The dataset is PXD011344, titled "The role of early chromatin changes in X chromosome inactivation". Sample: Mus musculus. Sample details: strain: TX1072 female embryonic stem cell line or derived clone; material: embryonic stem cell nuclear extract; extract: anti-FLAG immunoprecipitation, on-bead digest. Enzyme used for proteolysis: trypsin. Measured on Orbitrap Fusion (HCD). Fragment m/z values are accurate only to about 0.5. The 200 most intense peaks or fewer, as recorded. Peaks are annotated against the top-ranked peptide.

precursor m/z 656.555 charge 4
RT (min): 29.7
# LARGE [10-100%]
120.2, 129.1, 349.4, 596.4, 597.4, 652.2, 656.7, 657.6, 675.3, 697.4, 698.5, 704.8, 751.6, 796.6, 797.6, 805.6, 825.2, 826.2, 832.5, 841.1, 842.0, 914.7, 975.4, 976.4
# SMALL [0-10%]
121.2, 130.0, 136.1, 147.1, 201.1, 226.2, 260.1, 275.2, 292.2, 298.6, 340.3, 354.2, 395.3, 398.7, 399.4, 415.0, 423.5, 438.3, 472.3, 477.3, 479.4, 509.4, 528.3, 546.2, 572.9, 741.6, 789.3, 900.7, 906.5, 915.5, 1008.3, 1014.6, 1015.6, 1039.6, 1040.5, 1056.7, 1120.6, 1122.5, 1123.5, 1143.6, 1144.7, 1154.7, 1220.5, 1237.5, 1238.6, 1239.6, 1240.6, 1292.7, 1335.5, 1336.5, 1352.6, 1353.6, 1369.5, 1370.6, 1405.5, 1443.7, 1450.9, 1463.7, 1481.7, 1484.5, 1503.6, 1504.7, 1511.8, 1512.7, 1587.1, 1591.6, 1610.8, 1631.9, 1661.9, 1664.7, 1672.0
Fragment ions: 147.1 is y1 +K | 275.2 is y2 +K | 438.3 is y3 +Y | 509.4 is y4 +A | 596.4 is y5 +S | 697.4 is y6 +T | 349.4 is y6++ | 796.6 is y7 +V | 398.7 is y7++ | 472.3 is y8++ +F | 1014.6 is y9 +A | 1143.6 is y10 +E | 751.6 is y13++ +DDK | 825.2 is y14++ +F | 1039.6 is y18++ | 546.2 is b4 | 675.3 is b5 +E | 789.3 is b6 +N | 395.3 is b6++ | 975.4 is b8 +GE | 1122.5 is b9 +F | 1237.5 is b10 +D | 1352.6 is b11 +D | 805.6 is b13++ +KE | 841.1 is b14++ +A | 914.7 is b15++ +F | 129.1 is y1-H2O | 528.3 is b4-H2O | 1220.5 is b10-NH3 | 1335.5 is b11-NH3 | 652.2 is prec-H2O++++ | 120.2 is Imm-F | 136.1 is Imm-Y | 597.4 is y5 isotope | 698.5 is y6 isotope | 797.6 is y7 isotope | 976.4 is b8 isotope | 1015.6 is y9 isotope | 1123.5 is b9 isotope | 1144.7 is y10 isotope | 1238.6 is b10 isotope | 1336.5 is b11-NH3 isotope | 1353.6 is b11 isotope
Rank 1: EREMENGEFDDKEAFVTSAYKK
Confidence in the match: confident, 99%
PTMs: none; Chemical formula: C113H171N29O41S; Theoretical neutral mass: 2622.1908 Da; Intensity explained: 56%; From protein: Nuclear speckle splicing regulatory protein 1 (Nsrp1, Q5NCR9); Position in protein: 128-149; Protein's organism: Mus musculus